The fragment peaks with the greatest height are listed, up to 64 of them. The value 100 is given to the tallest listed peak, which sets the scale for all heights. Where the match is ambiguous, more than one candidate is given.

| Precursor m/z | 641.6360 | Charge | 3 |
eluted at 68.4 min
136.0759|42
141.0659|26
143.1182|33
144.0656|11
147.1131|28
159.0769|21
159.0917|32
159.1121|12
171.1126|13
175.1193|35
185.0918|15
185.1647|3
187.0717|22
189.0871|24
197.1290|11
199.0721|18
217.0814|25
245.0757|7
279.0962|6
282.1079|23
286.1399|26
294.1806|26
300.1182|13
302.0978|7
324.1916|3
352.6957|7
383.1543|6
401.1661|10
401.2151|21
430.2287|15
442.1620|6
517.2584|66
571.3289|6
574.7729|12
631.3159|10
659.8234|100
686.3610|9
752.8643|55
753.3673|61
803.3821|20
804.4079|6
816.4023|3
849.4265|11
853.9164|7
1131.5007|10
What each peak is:
659.8234,y11++
517.2584,y8++
753.3673,y12++ isotope
752.8643,y12++
175.1193,y1
143.1182,int GI-CO
159.0917,immonium W
286.1399,int GID
217.0814,b2
189.0871,a2
187.0717,int DA
159.0769,int DA-CO
401.2151,y3
803.3821,y13++
199.0721,b2-H2O
171.1126,int GI
300.1182,b3-H2O
574.7729,y9++
1131.5007,y9-NH3
631.3159,y10++
401.1661,b4-H2O
352.6957,y5++
853.9164,y14++
816.4023,y6-NH3
Interpretation: DTTTWGIDAEEFRPER
Conf.: 99%
Alternatives: nothing close
Mods: none
Monoisotopic mass: 1921.8806 Da
Error: +2.9 ppm
Share of listed intensity explained: 70%
Cleavages seen: 10 of 15
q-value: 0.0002
Stretches of unproven order: D1-T2, A9-E11, F12-R13, P14-E15

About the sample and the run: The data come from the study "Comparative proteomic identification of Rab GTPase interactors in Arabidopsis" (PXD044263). Source organism: Arabidopsis thaliana. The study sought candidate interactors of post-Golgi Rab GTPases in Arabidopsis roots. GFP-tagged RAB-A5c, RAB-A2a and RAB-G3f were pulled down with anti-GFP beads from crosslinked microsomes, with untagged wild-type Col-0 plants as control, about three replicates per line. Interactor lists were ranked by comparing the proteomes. Experimental condition: strain: Col-0; material: roots; treatment: naphthyl acetic acid; dose: 5 µM; time: 3 days after treatment (17 days growth); medium: 0.3x Murashige and Skoog, 1% sucrose, liquid; extract: anti-GFP co-immunoprecipitation of crosslinked microsomes. Peptides were produced with trypsin as the protease. What were the spectra measured on? Q Exactive.